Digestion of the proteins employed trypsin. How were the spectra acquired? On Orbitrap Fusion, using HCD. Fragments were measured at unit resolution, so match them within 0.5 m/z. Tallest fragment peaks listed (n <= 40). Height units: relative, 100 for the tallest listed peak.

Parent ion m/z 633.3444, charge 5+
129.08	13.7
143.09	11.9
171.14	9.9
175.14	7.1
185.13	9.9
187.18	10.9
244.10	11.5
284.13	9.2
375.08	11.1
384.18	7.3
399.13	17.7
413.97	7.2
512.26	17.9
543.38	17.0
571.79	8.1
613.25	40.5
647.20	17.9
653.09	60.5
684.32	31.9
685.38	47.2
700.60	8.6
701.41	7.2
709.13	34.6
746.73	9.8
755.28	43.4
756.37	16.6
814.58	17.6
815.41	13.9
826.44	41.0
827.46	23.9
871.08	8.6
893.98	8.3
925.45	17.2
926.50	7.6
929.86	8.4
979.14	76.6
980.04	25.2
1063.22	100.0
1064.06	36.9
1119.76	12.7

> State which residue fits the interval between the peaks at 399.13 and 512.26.
Gap 113.13: leucine or isoleucine (L/I), residue mass 113.08.

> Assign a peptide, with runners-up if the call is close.
GLKERYELHHHVQITDPAIVAAATLSHR 0.99

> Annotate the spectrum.
- a2, 143.09
- b2, 171.14
- y1, 175.14
- y3, 399.13
- y8(2+), 413.97
- y4, 512.26
- y5, 613.25
- b16(3+), 653.09
- y6, 684.32
- b17(3+), 685.38
- b18(3+), 709.13
- b19(3+), 746.73
- y7, 755.28
- y7 iso1, 756.37
- b13(2+), 814.58
- y8, 826.44
- y8 iso1, 827.46
- b14(2+), 871.08
- y9, 925.45
- y9 iso1, 926.50
- b16(2+), 979.14
- b18(2+), 1063.22
- b19(2+), 1119.76

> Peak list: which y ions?
y1, y3, y4, y5, y6, y7, y8 and y9.

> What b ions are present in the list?
b2, b13, b14, b16, b17, b18 and b19.

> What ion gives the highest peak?
m/z 1063.22 is due to b18(2+), that is, the first 18 residues (GLKERYELHHHVQITDPA), charge 2+.